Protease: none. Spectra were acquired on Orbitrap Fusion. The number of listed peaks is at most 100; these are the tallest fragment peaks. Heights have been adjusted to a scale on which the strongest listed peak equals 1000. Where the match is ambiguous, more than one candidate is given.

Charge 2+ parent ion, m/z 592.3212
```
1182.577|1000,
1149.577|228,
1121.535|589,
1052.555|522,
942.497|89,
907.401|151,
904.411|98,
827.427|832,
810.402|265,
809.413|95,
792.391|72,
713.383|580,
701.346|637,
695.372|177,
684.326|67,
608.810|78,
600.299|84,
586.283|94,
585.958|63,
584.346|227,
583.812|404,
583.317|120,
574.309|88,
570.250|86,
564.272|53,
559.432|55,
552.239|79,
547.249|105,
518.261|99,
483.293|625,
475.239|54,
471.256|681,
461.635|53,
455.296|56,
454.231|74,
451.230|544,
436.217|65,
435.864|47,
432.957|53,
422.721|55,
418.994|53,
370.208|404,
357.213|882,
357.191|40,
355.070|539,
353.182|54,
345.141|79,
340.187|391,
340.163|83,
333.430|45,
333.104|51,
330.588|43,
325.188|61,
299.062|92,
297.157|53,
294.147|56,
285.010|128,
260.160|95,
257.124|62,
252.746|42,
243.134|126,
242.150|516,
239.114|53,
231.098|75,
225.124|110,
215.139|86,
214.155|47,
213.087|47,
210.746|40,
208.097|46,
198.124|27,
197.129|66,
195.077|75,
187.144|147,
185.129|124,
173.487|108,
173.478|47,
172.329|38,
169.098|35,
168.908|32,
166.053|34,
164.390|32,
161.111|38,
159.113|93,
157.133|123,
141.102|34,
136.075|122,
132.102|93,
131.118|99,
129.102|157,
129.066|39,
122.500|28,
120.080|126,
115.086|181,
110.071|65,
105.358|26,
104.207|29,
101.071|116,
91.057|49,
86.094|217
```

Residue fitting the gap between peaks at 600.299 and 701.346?
The gap equals 101.047 and corresponds to threonine (T), which has a residue mass of 101.048.

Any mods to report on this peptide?
No, none to report.

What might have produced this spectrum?
LQQITENPQL
Match confidence: 99%

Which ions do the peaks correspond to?
imm Q = 101.071 | y1 = 132.102 | internal IT-CO = 187.144 | internal IT-H2O = 197.129 | internal TE-H2O = 213.087 | a2 = 214.155 | internal IT = 215.139 | b2-NH3 = 225.124 | internal TE = 231.098 | b2 = 242.150 | y2-NH3 = 243.134 | internal QQ = 257.124 | y2 = 260.160 | internal NPQ = 340.163 | y3-NH3 = 340.187 | internal TEN = 345.141 | b3-NH3 = 353.182 | y3 = 357.213 | b3 = 370.208 | y4-NH3 = 454.231 | a4 = 455.296 | y4 = 471.256 | b4 = 483.293 | parent-H2O++ = 583.317 | parent-NH3++ = 583.812 | b5 = 584.346 | y5 = 600.299 | y6-NH3 = 684.326 | b6-H2O = 695.372 | y6 = 701.346 | b6 = 713.383 | b7-H2O = 809.413 | b7-NH3 = 810.402 | b7 = 827.427 | y8 = 942.497

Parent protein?
Ubiquilin-1 (UBQLN1, Q9UMX0), residues 381 to 390 (not unique: other genes encoding it, 1).